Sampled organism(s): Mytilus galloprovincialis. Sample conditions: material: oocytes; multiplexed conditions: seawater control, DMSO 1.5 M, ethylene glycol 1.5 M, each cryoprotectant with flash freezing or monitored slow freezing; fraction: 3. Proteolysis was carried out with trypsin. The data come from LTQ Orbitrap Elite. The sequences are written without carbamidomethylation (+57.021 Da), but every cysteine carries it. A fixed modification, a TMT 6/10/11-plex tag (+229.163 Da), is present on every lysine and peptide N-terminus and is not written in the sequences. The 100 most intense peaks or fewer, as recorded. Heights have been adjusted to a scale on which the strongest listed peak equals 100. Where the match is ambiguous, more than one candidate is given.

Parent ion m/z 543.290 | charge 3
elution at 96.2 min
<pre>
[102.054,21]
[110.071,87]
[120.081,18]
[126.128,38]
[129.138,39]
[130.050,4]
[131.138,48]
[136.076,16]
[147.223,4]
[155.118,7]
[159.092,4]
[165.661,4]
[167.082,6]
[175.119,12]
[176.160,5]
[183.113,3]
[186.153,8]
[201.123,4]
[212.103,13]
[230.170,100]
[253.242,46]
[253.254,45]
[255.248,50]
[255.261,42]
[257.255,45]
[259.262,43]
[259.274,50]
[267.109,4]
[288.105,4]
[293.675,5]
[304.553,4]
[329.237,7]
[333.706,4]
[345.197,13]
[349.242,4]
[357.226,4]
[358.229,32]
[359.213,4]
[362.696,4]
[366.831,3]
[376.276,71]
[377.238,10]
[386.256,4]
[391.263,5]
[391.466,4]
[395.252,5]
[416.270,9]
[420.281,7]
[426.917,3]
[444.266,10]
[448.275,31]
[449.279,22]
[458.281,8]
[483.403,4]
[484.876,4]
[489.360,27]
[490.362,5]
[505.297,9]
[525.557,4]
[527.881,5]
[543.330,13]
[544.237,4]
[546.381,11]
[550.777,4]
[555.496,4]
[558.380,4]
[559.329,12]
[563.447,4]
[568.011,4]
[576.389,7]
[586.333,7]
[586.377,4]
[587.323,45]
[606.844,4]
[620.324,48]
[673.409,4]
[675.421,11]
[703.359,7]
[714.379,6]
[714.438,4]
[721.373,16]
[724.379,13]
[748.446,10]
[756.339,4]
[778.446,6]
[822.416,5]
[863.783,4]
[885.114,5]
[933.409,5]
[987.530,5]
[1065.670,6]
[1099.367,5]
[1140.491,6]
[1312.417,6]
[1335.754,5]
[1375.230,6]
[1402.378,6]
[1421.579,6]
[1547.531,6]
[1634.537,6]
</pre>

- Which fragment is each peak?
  [(102.054, "Imm-E"), (120.081, "Imm-F"), (126.128, "reporter ion"), (129.138, "reporter ion"), (131.138, "reporter ion"), (230.170, "whole tag"), (358.229, "b1"), (376.276, "y1"), (489.360, "y2"), (490.362, "y2 isotope"), (505.297, "b2"), (558.380, "y3-H2O"), (576.389, "y3"), (620.324, "b3"), (673.409, "y4-H2O"), (703.359, "b4-H2O"), (721.373, "b4"), (778.446, "y5")]

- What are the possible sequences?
  QFDTESDSLK, probability 99%

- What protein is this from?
  Vitellogenin domain-containing protein (MGAL_10B076141, A0A8B6HLJ4), residues 730 to 739; number of other genes with the same peptide: 1.